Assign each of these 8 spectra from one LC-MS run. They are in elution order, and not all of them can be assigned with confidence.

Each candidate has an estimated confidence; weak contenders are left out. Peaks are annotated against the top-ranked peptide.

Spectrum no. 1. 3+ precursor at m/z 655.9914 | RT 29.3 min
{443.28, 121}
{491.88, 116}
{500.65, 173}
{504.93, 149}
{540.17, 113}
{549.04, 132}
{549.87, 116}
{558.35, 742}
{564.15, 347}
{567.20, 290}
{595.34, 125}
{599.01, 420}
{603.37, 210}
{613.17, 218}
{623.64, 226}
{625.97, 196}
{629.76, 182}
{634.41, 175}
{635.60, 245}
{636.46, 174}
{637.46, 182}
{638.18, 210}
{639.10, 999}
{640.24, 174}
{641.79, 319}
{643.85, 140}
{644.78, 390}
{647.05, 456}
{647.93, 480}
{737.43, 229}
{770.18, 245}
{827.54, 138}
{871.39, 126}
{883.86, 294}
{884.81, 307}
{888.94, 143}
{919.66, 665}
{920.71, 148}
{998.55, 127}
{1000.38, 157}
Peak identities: {"y7": 871.39, "y8^2": 504.93, "y9^2": 540.17, "y14^2": 770.18, "y15^2": 827.54, "y16^2": 883.86, "y17^2": 919.66}
Best hit: KALDSTTVAAHESEIYCK - high, 90%
Source protein: Cysteine and glycine-rich protein 3 (Csrp3, P50462)

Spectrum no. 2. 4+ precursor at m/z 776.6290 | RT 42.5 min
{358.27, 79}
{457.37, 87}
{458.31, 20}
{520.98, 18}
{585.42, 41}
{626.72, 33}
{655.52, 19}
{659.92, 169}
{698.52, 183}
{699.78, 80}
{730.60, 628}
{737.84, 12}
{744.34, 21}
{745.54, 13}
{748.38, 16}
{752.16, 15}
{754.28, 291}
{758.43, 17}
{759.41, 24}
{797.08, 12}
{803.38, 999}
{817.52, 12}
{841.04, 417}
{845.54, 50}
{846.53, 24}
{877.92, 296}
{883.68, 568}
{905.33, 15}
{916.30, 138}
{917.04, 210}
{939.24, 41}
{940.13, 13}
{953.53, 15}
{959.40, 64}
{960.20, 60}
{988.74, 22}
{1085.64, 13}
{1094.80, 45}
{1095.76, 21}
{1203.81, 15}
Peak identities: {"y16^2": 939.24, "y16^3": 626.72, "y17^2": 988.74, "y19^2": 1094.80, "y24^3": 916.30, "y25^3": 959.40, "b4": 358.27, "b5": 457.37, "b6": 585.42, "b7": 698.52, "b8": 845.54, "b5+i": 458.31, "b8+i": 846.53}
Best hit: (+43.01)-GGAEVQIFAPDVPQM(+15.99)HVIDHTKGEPSER - low, 40% or other - low, 60%

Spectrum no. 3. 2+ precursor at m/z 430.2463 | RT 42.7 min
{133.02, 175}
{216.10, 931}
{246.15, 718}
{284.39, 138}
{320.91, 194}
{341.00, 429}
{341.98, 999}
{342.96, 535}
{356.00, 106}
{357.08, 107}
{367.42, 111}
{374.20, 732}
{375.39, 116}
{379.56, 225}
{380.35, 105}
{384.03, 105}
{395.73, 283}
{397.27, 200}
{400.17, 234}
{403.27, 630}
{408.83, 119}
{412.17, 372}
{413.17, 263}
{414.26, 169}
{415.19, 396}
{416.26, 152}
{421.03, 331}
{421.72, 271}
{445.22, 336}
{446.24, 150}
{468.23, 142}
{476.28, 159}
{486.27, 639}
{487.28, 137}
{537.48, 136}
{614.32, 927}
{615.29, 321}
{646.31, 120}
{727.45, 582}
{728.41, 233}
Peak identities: {"y1": 133.02, "y2": 246.15, "y3": 374.20, "y4": 445.22, "b4": 415.19, "b5": 486.27, "b6": 614.32, "b7": 727.45, "b4-18": 397.27, "b5-18": 468.23, "precursor-18^2": 421.03, "y3+i": 375.39, "b4+i": 416.26, "b5+i": 487.28, "b6+i": 615.29}
Best hit: ITSLAQLN - very high, 98%

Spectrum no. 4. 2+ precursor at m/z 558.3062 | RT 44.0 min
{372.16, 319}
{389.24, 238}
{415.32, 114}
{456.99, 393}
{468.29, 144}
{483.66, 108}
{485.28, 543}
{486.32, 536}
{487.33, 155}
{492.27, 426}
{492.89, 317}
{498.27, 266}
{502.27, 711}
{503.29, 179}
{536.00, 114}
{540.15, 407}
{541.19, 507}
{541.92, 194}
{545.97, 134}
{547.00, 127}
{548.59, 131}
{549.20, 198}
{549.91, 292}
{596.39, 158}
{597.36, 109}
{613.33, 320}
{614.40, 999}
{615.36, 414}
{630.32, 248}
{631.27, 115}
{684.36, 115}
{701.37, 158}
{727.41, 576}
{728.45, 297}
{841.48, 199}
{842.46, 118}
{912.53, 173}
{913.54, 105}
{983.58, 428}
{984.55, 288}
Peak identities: {"y4": 389.24, "y5": 502.27, "y6": 630.32, "y7": 701.37, "b4": 415.32, "b6": 614.40, "b7": 727.41, "b8": 841.48, "b9": 912.53, "b10": 983.58, "y7-17": 684.36, "b5-18": 468.29, "b6-18": 596.39, "precursor-18^2": 549.20, "y5+i": 503.29, "b6+i": 615.36, "y6+i": 631.27, "b7+i": 728.45, "b8+i": 842.46, "b9+i": 913.54}
Best hit: ITSLAQLNAAN - very high, 99%

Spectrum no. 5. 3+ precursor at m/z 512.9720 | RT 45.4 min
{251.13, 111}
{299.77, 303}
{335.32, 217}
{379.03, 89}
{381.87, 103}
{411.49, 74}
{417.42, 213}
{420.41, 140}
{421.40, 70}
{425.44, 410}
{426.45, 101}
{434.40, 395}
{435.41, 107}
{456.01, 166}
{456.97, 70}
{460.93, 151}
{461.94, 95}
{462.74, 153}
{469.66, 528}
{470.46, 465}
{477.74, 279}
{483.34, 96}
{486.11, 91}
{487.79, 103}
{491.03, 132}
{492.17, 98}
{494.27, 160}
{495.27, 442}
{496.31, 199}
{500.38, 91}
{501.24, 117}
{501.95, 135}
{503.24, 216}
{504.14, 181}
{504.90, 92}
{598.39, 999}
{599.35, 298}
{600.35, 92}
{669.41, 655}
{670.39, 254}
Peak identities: no assignments
Best hit: not identified

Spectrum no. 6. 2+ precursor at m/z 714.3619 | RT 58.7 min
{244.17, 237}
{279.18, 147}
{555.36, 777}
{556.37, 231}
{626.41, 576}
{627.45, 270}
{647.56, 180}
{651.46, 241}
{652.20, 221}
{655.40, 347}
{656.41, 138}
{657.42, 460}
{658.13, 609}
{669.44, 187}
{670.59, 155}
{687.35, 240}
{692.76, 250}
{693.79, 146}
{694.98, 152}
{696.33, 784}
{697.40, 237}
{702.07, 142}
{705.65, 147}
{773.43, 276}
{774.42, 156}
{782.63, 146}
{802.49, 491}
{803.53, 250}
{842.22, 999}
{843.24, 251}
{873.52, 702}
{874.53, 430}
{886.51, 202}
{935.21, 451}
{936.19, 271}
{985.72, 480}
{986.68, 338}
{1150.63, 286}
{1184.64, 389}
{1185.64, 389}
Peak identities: {"y2": 244.17, "y5": 555.36, "y6": 626.41, "y7": 773.43, "y8": 886.51, "b7": 655.40, "b8": 802.49, "b9": 873.52, "b12": 1184.64, "precursor-18^2": 705.65, "y5+i": 556.37, "y6+i": 627.45, "b7+i": 656.41, "y7+i": 774.42, "b8+i": 803.53, "b9+i": 874.53}
Best hit: GGAEVQIFAPDVPQ - high, 85% or other - very low, 15%

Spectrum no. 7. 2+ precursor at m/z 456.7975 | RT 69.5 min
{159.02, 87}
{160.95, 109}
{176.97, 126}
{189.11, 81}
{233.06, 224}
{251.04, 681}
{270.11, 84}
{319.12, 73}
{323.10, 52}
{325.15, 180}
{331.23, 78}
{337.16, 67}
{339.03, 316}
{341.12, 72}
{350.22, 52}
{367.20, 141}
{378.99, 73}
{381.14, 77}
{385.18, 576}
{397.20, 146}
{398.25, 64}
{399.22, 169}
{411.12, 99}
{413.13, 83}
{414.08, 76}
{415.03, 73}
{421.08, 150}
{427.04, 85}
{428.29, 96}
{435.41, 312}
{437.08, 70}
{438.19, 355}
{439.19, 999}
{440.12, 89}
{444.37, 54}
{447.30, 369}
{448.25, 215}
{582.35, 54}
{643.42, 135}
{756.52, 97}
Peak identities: {"y3": 331.23, "y4": 444.37, "y6": 643.42, "y7": 756.52, "y7^2": 378.99, "b2": 270.11, "b5": 582.35, "b3-17": 381.14, "precursor-18^2": 447.30}
Best hit: (+43.01)-LIQALALK - low, 40% or other - low, 60%

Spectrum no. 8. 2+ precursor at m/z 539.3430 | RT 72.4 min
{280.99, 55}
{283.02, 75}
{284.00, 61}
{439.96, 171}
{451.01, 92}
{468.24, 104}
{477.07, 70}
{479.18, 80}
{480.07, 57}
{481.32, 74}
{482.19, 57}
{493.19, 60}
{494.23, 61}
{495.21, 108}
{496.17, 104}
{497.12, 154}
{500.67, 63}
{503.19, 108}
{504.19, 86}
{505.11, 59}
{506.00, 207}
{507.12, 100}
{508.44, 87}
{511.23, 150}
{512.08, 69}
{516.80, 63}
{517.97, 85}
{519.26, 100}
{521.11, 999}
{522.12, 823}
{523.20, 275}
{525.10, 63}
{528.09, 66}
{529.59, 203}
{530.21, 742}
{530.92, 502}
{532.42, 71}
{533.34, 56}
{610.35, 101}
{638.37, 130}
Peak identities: no assignments
Best hit: unassigned

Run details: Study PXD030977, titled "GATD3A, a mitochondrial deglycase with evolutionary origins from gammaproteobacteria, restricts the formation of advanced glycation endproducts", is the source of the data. The sample analysed here came from Mus musculus. Enzyme used for proteolysis: trypsin. Note that the data were acquired on Orbitrap Fusion Lumos with CID fragmentation. The fragment scans are low resolution (about ±0.5 m/z).